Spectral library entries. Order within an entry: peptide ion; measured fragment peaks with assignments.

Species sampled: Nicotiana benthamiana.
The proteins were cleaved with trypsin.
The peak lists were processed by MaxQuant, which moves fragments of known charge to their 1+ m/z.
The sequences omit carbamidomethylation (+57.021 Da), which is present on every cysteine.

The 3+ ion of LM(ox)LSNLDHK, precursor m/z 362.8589
102.055 5
109.065 3
110.072 38 Imm-H
114.092 3
115.076 4
115.087 5
116.071 11
120.081 23
123.055 3
123.081 4
127.087 4
128.107 3
129.102 36 y1-H2O+
130.086 17 y1-NH3+
131.082 6
133.043 8
136.076 22
137.096 6
139.050 3
141.066 10
141.102 13
142.589 9 y2++
143.118 5
147.113 31 y1+
151.050 100
155.081 6
156.077 11
158.092 5
169.086 3
169.097 6
169.133 30
173.128 15
175.119 22
180.102 63
183.113 3
185.081 6
197.128 28 b2-CH4SO+
201.105 16
201.123 9
202.082 3
208.122 3
213.105 3
215.038 10
215.047 3
215.052 5
215.057 3
216.134 6
219.149 6
221.128 3
225.098 3
226.118 3
229.010 9
229.118 6
233.132 23 a2+
234.145 21
244.100 7
247.144 3
249.123 4
249.160 4
251.047 8
253.093 28
261.127 49 b2+
266.161 23 y2-H2O+
284.171 45 y2+
285.126 6
288.202 7
309.133 4
345.147 6
345.202 5
347.229 12
366.177 6 int LDH
374.210 9 b3+
381.188 12 y3-H2O+
385.257 10
397.242 4 b4-CH4SO+
399.198 28 y3+
418.716 3
443.231 5 b4-H2O+
448.233 8
462.255 12
494.272 4 y4-H2O+
498.340 5
511.287 4 b5-CH4SO+
512.283 16 y4+
523.273 4
539.257 3
555.361 37
557.328 3
567.252 4
575.285 4 b5+
575.340 28
609.298 3 y5-NH3+
626.325 12 y5+
652.413 31
678.321 3
695.348 6 y6-H2O+
696.329 9 y6-NH3+
713.357 41 y6+
836.424 5
892.451 5
Reliability: 99%

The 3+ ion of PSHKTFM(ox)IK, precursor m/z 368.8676
101.060 5
101.071 22
110.072 63 Imm-H
112.087 8
113.108 4
115.087 3
116.071 9
118.086 6
120.081 12 Imm-F
129.102 82 y1-H2O+
130.086 28 y1-NH3+
136.076 51
138.066 4
141.102 27
147.044 4
147.113 34 y1+
155.118 4
157.097 15 a2+
158.092 8
166.086 4
167.092 4
169.097 14
169.133 4
173.128 16
175.119 100
183.113 10
185.092 10 b2+
186.124 25
186.605 4
195.088 7
197.103 9
197.128 4
200.139 10
201.123 7
207.088 6
208.071 12
210.124 4
211.108 10
213.437 22
214.086 4
221.128 6
225.098 67
225.626 13 b4++
228.134 21
235.144 15
245.132 4
249.123 4
256.129 50
260.197 12 y2+
266.161 10
268.039 6
273.119 10
273.155 14
290.146 30
299.160 5
304.140 5 b3-H2O+
332.160 5
343.234 5 y3-CH4SO+
353.193 20
374.203 9
389.214 81
396.158 4
407.232 8 y3+
427.266 4
436.230 5
445.277 11
451.756 7
452.251 5
469.277 11
473.319 25
487.288 12
490.301 20 y4-CH4SO+
499.262 16
500.246 36
513.339 8
517.273 56
554.300 22 y4+
558.361 37
568.346 9
572.387 12
573.339 9
581.305 7
586.355 10
591.350 20 y5-CH4SO+
601.331 7
616.341 19
655.348 24 y5+
684.348 4
699.378 4
700.362 32
717.389 63
719.445 20 y6-CH4SO+
781.398 18 b7-CH4SO+
783.443 27 y6+
856.503 10 y7-CH4SO+
920.502 6 y7+
943.537 16 y8-CH4SO+
972.512 9
989.535 19
1007.532 17 y8+
Reliability: 99%

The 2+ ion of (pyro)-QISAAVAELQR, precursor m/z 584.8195
101.071 2 Imm-Q
102.055 1 Imm-E
104.053 8
110.072 16
115.087 2 int AA-CO
120.081 13
123.081 4
127.050 1
129.102 7
130.086 7
131.082 4 int SA-CO
131.118 1
132.102 3
136.076 4
137.096 1
141.066 1 int SA-H2O
143.081 2 int AA
143.118 6 int AV-CO
147.113 10
155.081 1
158.092 1 y1-NH3+
159.076 5 int SA
159.092 1
166.061 2
166.085 1
167.081 1
167.093 3
169.133 2
171.113 3 int AV
172.072 1
173.128 3 int IS-CO
174.055 1
175.119 16 y1+
183.149 2
185.092 1
185.128 1
195.088 6
197.128 8 a2+
199.180 16
201.087 2 int AE
201.123 2 int IS
211.119 3
211.144 1
212.103 5 int SAA-H2O
215.139 2
221.103 1
222.087 3
225.123 4 b2+
227.175 5
228.134 1
229.155 6
230.113 7 int SAA
233.132 1
235.119 1
239.114 10
242.150 4 int LQ
269.185 3
284.161 2 a3+
286.151 4 y2-NH3+
294.145 13 b3-H2O+
300.155 2 int VAE
303.177 7 y2+
312.155 22 b3+
329.068 2
337.187 13
352.197 2
355.197 8 a4+
359.171 2
365.182 41 b4-H2O+
373.281 2
383.192 64 b4+
399.234 2 y3-NH3+
416.261 17 y3+
426.234 3 a5+
436.219 2 b5-H2O+
454.229 37 b5+
456.318 1
465.283 1
474.198 3
520.316 1
525.303 1 a6+
527.293 1 y4-H2O+
545.304 22 y4+
553.298 6 b6+
598.331 1 y5-H2O+
599.314 3 y5-NH3+
616.341 100 y5+
624.334 2 b7+
697.399 1 y6-H2O+
698.383 2 y6-NH3+
715.410 67 y6+
786.447 39 y7+
791.215 3
793.213 3
857.484 5 y8+
944.517 3 y9+
Reliability: 99%

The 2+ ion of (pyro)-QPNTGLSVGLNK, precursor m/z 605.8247
101.071 5 Imm-Q
102.055 4
110.072 6
115.087 4
119.082 6
120.081 59
129.066 4
129.102 34 y1-H2O+
130.086 15 y1-NH3+
136.076 7
143.082 4
147.113 21 y1+
153.066 4
154.050 5
170.092 9
171.076 13
171.113 5 int GL
173.128 7 int LS-CO
174.055 15
175.087 4
175.119 17
177.102 5
181.097 15 a2+
188.103 25 int NT-CO
191.082 5 b2-H2O+
197.128 6
197.140 4
198.087 15 int NT-H2O
199.180 22
200.139 4 int LN-CO
201.123 10 int LS
205.097 10
208.108 5
209.092 32 b2+
216.098 25 int NT
226.118 19
227.103 5
227.175 12
228.098 10
228.134 4 int LN
244.129 19 y2-NH3+
249.123 9
261.155 55 y2+
273.119 6 int NTG
277.118 7
288.202 4
320.124 4
323.135 33 b3+
326.171 4
329.218 5
339.202 5
352.165 4
357.213 5 y3-NH3+
374.239 17 y3+
379.157 15
385.255 4
396.187 5 a4+
396.224 5
400.244 5
406.172 49 b4-H2O+
424.182 23 b4+
431.261 74 y4+
435.198 7
437.178 11
446.272 5
463.193 63 b5-H2O+
464.177 6 b5-NH3+
481.204 32 b5+
489.266 4
492.778 4 y10-H2O++
530.329 26 y5+
532.252 7
547.258 4
548.283 6
562.263 7
565.295 5
576.276 4 b6-H2O+
594.288 9 b6+
617.361 100 y6+
644.409 5
663.310 4 b7-H2O+
670.386 10
672.387 8
691.286 6
728.405 18
729.408 25
730.445 30 y7+
770.440 40 y8-NH3+
787.467 69 y8+
857.448 4
858.450 20
888.515 11 y9+
890.461 14
898.498 4
985.532 13 y10-NH3+
1002.557 5 y10+
1003.468 4
1005.517 5
1062.541 9
1075.499 9
Reliability: 99%

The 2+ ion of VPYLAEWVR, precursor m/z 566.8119
101.071 3
102.055 2 Imm-E
110.071 5
115.076 1
115.087 1
116.071 1
119.049 1
120.081 20
123.081 5
126.055 2
128.107 2
129.066 2
129.102 8
130.065 4
130.086 4
136.076 44 Imm-Y
143.118 10
146.060 2
147.113 6
151.075 1
157.061 1
157.097 1
157.134 2 int LA-CO
158.092 2 y1-NH3+
159.092 3 Imm-W
169.097 1
169.133 21 a2+
171.113 2
172.990 2
173.128 21
174.055 1
175.119 19 y1+
178.053 1
185.128 2 int LA
186.087 1
187.108 1
197.128 19 b2+
199.180 4
201.123 5
202.082 1
207.113 2
214.897 9
214.905 1
215.139 1
217.118 2
226.119 3
233.128 48 int PY-CO
233.164 1
239.114 2
239.125 4
242.150 1
243.134 2
244.165 1
249.159 6 int YL-CO
251.033 3
261.123 43 int PY
274.187 2 y2+
276.134 2
277.154 2 int YL
283.144 23
306.126 1
311.139 9
330.695 5
334.122 2
350.982 5
351.177 2
358.135 2
360.191 5 b3+
374.207 14 int PYL
387.166 1 int AEW
443.240 2 y3-NH3+
445.244 3 int PYLA
445.280 2
452.312 1
460.266 12 y3+
533.309 3
549.400 1
563.331 3
574.287 2 int PYLAE
574.332 1
589.309 16 y4+
660.346 65 y5+
660.382 23
773.430 100 y6+
823.446 18
830.460 2
834.484 1
921.516 2
936.493 93 y7+
962.539 1
970.512 4
992.554 1
1033.546 50 y8+
1139.624 1
Reliability: 99%

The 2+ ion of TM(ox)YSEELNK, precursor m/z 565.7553
101.071 3
102.055 2 Imm-E
110.072 2
111.056 1
113.071 2
123.092 1
124.039 11
129.102 41 y1-H2O+
130.086 9 y1-NH3+
136.076 13 Imm-Y
139.086 4
141.066 3
147.113 16 y1+
150.055 23
151.063 28
157.097 37
167.081 13
168.065 10
175.119 5
183.113 1
185.092 26 b2-CH4SO+
187.108 2
188.038 10
199.144 3
205.064 5
209.092 4
209.128 1
213.088 4
213.095 15
214.053 59
215.103 2
217.082 4 int SE
219.113 2
223.107 2
225.123 2 int EL-H2O
226.118 15
228.134 2 int LN
231.079 7 b2-H2O+
233.092 1
243.133 1 int EL
243.145 2 y2-H2O+
244.129 9 y2-NH3+
249.090 61 b2+
259.092 6 int EE
261.156 35 y2+
276.134 1
283.111 6 int M(ox)Y-CO
311.106 3 int M(ox)Y
328.114 2 int SEE-H2O
330.144 2
339.203 2
346.124 10 int SEE
348.155 3 b3-CH4SO+
357.213 2 y3-NH3+
362.134 5 int YSE-H2O
372.176 2 int EEL
374.239 20 y3+
380.144 2 int YSE
394.142 2 b3-H2O+
404.188 1
412.154 4 b3+
432.219 1
441.197 2
459.208 6 int SEEL
485.273 3 y4-H2O+
491.177 2
503.282 13 y4+
509.187 11 int YSEE
533.754 5 p-CH4SO++
594.277 5
596.304 1
604.261 2
614.314 1 y5-H2O+
622.271 4
631.317 1
632.325 14 y5+
675.262 2
701.346 2 y6-H2O+
719.291 1
719.357 40 y6+
736.313 1
759.375 1
788.345 1
816.349 2
825.382 1
842.411 3
864.409 6 y7-H2O+
865.395 6 y7-NH3+
882.420 100 y7+
965.457 12 y8-CH4SO+
1022.479 8
1029.456 3 y8+
1048.492 3
Reliability: 99%